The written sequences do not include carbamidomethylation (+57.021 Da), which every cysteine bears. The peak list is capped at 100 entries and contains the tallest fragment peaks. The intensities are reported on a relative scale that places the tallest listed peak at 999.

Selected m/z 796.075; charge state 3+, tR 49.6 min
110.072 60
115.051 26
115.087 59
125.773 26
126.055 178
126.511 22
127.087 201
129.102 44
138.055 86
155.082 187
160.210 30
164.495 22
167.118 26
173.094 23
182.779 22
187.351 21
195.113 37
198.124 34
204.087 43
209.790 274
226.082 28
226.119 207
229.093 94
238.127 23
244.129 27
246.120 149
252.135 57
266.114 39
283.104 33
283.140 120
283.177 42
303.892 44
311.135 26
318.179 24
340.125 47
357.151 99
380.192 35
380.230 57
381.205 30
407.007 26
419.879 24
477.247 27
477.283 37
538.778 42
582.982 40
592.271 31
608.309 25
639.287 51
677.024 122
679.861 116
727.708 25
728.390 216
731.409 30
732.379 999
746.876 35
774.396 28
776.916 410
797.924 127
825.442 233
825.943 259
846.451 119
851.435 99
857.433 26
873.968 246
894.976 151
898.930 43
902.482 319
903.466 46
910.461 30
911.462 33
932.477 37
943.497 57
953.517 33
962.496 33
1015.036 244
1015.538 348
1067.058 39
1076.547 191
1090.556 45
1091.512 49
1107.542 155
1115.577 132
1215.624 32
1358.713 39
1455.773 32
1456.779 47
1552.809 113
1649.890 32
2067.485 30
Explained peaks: y3 +GNK 318.18 | y5^2 +QG 252.14 | y9 851.44 | y11 +PQ 1076.55 | y11^2 538.78 | y14 +PGK 1358.71 | y14^2 679.86 | y15 +P 1455.77 | y15^2 728.39 | y16 +P 1552.81 | y16^2 776.92 | y17 +P 1649.89 | y17^2 825.44 | y18^2 +P 873.97 | y19^2 +G 902.48 | y21^2 +PQ 1015.04 | b2 +GG 115.05 | b3 +N 229.09 | b4 +Q 357.15 | b7 +PQG 639.29 | y1-H2O 129.10 | y2-NH3 244.13 | b4-NH3 340.13 | internal PQG 283.14 | internal PGK 283.18 | internal PQGP 380.19 | internal PPGK 380.23 | internal PQGPP 477.25 | internal PPPGK 477.28 | y17^2 M+1 825.94 | y21^2 M+1 1015.54 | y15 M+1 1456.78
Plausible peptides:
1) GGNQPQGPPPPPGKPQGPPPQGGNK with an M+1 precursor (confidence 90%)
Modified residues: none
Elemental formula: C104H161N33O32
Precursor neutral mass: 2385.203 Da (M+1 peak)

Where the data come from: Source organism: Homo sapiens. Conditions of this sample: material: stimulated saliva; extract: LysC and trypsin digest; method: nano-LC C18 reversed phase, Q Exactive HF, top12 DDA HCD. Method used for fragmentation: HCD.